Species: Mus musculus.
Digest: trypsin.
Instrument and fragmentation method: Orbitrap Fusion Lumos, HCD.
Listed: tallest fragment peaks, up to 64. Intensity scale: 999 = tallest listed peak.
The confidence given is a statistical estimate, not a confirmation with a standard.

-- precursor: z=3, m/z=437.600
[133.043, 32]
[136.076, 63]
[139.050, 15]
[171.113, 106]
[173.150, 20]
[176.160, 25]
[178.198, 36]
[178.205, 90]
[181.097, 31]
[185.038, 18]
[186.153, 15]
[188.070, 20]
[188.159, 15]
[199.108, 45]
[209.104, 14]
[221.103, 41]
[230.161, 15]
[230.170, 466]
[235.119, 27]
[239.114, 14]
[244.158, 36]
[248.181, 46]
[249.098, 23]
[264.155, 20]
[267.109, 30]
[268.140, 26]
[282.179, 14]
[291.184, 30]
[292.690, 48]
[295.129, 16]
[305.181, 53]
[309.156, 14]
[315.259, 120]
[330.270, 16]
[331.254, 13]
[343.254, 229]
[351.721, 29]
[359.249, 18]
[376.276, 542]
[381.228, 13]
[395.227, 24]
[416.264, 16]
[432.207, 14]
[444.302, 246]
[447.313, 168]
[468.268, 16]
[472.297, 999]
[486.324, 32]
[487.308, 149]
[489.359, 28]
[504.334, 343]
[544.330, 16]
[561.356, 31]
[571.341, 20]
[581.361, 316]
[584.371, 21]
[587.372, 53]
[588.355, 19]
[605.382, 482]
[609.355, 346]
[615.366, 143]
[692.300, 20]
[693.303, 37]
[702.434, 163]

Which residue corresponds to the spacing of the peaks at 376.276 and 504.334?
Spacing 128.058 -> glutamine (Q), residue mass 128.059.

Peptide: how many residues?
A total of 7 residues.

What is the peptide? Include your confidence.
(tmt)-LEHPTQK(tmt)
Confidence: 0.99
Not ruled out: none

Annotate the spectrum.
y1 376.28; y2 504.33; y3 605.38; y4 702.43; y4^2+ 351.72; b1 343.25; b2 472.30; b3 609.36; b3^2+ 305.18; y1-17 359.25; y2-18 486.32; y2-17 487.31; y2-17^2+ 244.16; y3-18 587.37; y3-17 588.36; b5-18^2+ 395.23; a1 315.26; a2 444.30; a3 581.36; internal PT-28 171.11; internal PT-18 181.10; internal PT 199.11; internal HP 235.12; internal EH-28 239.11; internal EH-18 249.10; internal EH 267.11; tag ion 230.17

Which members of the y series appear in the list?
y1, y2, y3 and y4.

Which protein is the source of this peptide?
Diacylglycerol O-acyltransferase 2 (Dgat2, Q9DCV3), residues 347 to 353.